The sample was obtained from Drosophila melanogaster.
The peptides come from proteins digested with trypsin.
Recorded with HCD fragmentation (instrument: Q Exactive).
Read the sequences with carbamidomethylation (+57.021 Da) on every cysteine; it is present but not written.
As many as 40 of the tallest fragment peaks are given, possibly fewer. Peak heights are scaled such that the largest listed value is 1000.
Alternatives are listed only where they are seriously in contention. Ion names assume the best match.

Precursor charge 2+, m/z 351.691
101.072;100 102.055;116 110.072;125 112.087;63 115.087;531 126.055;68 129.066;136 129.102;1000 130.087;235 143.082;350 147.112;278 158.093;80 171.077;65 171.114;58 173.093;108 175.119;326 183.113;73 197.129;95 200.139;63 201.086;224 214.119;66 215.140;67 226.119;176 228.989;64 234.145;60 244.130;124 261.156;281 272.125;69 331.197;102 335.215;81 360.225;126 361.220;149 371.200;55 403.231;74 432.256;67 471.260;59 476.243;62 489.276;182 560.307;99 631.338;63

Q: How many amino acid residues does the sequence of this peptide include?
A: Residue count: 7.

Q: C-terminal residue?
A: Lysine, K.

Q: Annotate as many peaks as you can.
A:
* 147.112 = y1
* 261.156 = y2
* 360.225 = y3
* 560.307 = y5
* 631.338 = y6
* 143.082 = b2
* 214.119 = b3
* 129.102 = y1-H2O
* 130.087 = y1-NH3
* 244.130 = y2-NH3
* 471.260 = y4-H2O
* 115.087 = a2
* 272.125 = internal-AAE
* 102.055 = imm E

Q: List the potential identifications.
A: AAAEVNK
Certainty: near certain, 99%
Alternative assignments: none

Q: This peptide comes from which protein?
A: fumarate hydratase (Fum1, Q8SXM1), residues 86 to 92.